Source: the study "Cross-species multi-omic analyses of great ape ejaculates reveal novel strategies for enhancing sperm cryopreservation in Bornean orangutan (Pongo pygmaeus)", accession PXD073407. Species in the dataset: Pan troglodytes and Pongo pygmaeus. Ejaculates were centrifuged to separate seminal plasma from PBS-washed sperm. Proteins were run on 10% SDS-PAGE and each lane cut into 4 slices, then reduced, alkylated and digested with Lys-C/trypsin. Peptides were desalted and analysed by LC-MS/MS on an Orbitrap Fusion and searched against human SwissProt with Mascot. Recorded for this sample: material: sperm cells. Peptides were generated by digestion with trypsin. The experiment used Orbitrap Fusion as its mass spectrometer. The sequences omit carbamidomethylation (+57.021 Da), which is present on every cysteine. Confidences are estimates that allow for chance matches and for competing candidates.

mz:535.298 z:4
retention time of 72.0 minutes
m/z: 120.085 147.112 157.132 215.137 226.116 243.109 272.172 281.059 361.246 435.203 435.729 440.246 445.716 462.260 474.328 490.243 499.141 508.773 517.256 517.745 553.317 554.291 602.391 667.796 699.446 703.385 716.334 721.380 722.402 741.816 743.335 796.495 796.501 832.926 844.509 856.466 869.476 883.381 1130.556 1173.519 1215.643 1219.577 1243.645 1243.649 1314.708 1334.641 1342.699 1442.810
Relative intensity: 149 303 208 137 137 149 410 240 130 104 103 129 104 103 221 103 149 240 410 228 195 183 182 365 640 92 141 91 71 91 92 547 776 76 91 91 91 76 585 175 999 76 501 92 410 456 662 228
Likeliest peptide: LVNQQLLADPLVPPQLTIK and a calcium ion in place of two protons (+37.947 Da), position not fixed by the fragments (strong)
Peaks accounted for: y1 (147.112), y3 (361.246), y4 (474.328), y5 (602.391), y6 (699.446), y7 (796.495), b10 (1130.556), a11 (1215.643), b11 (1243.645), a12 (1314.708), b12 (1342.699), y13 (1442.810)